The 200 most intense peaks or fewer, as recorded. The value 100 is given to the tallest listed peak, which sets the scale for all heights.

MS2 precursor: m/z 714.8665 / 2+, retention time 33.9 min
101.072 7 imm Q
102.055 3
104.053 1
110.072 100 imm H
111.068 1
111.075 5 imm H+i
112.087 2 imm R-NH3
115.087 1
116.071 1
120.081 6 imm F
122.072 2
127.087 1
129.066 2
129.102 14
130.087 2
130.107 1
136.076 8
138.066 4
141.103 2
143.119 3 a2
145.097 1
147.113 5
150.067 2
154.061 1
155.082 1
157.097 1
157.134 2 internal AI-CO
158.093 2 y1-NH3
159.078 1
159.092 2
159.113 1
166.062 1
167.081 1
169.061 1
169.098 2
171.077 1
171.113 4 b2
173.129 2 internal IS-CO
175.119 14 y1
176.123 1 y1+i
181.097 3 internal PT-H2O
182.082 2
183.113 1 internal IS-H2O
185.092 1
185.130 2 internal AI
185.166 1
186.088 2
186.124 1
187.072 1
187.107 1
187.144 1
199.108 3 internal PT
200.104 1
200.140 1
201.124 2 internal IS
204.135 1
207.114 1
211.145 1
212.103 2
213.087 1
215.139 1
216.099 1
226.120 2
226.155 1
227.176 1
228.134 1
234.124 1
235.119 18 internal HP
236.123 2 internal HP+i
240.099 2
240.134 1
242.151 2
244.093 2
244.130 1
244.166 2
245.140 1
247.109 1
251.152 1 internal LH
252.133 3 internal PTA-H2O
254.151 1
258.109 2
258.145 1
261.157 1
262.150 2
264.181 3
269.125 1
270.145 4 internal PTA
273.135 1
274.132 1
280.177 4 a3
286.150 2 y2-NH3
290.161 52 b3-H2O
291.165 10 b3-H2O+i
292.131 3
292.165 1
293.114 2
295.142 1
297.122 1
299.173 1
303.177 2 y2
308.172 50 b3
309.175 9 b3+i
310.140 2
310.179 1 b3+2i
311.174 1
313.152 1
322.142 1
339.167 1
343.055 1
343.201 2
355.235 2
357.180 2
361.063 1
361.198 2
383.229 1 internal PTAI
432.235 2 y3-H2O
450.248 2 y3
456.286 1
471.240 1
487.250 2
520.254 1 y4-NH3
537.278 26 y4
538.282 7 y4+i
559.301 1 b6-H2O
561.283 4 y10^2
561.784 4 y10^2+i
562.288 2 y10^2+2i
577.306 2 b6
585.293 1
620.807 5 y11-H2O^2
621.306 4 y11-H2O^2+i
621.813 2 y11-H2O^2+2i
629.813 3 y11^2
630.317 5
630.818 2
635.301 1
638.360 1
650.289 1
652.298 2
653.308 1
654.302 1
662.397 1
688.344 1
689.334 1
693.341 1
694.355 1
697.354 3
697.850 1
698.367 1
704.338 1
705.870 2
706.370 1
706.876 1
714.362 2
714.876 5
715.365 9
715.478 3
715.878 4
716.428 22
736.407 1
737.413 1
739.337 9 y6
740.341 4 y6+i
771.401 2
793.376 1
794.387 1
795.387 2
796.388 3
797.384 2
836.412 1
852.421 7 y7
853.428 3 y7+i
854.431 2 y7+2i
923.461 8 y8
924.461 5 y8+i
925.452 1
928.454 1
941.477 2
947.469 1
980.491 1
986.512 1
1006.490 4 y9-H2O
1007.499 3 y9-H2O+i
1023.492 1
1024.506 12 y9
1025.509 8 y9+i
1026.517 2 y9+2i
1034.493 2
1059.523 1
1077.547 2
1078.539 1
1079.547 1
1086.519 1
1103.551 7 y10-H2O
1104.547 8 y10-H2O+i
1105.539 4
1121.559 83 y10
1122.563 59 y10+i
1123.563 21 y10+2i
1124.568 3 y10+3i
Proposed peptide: GLHPTAISDSFQR (0.99)
Explained intensity: 73%; Bonds covered: 10 of 12; Protein: T-complex protein 1 subunit delta (CCT4, Q9VK69); Position in protein: 120-132; Observed mass: 1427.718 Da

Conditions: Sample source (organism): Drosophila melanogaster. The sample: strain: w1118; material: ovary; genotype: wild type (control); time: 3-5 days old; treatment: Nxf3 immunoprecipitation; extract: anti-Nxf3 immunoprecipitate, on-bead trypsin digest. The proteins underwent trypsin digestion. The fragmentation method was HCD, and the measurements were made on Q Exactive HF.